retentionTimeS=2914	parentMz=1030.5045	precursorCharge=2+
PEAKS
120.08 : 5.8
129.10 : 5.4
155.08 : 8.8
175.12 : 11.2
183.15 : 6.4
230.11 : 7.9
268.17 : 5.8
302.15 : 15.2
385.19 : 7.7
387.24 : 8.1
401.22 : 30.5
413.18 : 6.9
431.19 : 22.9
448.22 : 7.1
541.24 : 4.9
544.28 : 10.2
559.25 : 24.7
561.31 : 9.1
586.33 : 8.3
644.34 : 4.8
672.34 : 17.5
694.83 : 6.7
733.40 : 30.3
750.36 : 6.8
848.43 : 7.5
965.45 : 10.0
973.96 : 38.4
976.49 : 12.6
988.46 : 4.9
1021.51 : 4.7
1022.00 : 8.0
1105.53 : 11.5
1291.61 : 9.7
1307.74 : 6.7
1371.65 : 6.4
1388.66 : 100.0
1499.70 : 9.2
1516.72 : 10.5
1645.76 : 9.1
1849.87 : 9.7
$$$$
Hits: no confident match

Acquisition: Enzyme: trypsin. Setup: Orbitrap Fusion Lumos, HCD.